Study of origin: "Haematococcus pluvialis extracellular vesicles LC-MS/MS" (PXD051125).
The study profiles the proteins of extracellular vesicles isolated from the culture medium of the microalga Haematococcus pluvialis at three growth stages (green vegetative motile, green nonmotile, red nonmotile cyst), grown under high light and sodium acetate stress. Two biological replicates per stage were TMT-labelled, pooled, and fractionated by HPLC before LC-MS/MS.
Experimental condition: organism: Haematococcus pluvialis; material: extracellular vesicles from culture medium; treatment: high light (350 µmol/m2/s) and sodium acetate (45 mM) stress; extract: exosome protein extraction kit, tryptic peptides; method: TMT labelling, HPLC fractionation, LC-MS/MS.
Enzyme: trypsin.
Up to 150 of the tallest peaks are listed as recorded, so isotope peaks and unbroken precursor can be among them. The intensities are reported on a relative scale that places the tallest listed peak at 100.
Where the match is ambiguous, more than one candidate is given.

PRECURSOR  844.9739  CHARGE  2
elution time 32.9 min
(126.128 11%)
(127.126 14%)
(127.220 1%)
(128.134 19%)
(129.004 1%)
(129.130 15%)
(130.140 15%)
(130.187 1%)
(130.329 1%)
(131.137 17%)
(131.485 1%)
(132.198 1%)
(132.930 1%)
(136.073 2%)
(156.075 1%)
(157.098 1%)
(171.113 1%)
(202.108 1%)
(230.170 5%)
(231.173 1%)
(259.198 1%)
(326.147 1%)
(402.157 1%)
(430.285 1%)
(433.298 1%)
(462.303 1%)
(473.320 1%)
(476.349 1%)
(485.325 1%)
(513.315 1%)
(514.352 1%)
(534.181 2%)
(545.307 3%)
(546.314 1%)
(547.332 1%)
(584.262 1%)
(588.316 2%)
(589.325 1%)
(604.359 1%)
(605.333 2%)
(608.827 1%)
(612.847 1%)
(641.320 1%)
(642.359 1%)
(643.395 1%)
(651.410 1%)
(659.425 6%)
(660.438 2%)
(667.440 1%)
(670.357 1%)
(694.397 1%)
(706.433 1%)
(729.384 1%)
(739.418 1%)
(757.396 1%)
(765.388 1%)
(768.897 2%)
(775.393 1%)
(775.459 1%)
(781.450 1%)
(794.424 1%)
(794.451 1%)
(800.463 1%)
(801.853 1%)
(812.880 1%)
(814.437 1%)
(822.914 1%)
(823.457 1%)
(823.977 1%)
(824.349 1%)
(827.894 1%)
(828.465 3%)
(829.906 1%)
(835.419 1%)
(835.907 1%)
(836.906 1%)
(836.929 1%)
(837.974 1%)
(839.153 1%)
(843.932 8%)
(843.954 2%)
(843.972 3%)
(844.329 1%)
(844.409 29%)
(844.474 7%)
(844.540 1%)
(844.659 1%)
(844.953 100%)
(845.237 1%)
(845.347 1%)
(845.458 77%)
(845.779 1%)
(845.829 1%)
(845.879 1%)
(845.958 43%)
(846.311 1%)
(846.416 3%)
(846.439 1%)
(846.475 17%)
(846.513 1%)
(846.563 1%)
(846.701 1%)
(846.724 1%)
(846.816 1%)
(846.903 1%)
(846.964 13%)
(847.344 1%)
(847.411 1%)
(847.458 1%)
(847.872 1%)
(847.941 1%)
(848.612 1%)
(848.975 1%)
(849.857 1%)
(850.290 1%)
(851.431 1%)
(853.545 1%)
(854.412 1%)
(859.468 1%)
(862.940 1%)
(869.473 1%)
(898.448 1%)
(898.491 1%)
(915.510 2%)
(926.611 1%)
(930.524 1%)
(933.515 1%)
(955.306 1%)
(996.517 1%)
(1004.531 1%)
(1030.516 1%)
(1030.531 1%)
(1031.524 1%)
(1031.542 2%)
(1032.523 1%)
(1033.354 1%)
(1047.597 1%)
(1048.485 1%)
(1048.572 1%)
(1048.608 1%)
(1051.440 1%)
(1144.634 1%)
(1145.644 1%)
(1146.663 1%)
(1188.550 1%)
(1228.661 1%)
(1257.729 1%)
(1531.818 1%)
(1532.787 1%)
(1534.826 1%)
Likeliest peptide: [+229.1629]-SDIPSVSDPVSK[+229.1629], probability 0.95
Elemental formula: C68[13C]8H127N15[15N]2O25 | Share of listed intensity explained: 23% | Bonds covered: 7 of 11 | Neutral mass: 1687.933 Da | Residues whose order the peaks leave open: S1-D2, P9-K12
Fragment annotation: tag reporter at 126.128; tag reporter at 127.126; tag reporter at 128.134; tag reporter at 129.130; tag reporter at 130.140; tag reporter at 131.137; whole tag at 230.170; whole tag iso1 at 231.173; b3 at 545.307; b3 iso1 at 546.314; b4 at 642.359; y4 at 659.425; b5 at 729.384; a6 at 800.463; b6 at 828.465; b7 at 915.510; b8 at 1030.516; y8 at 1047.597; y9 at 1144.634; y10 at 1257.729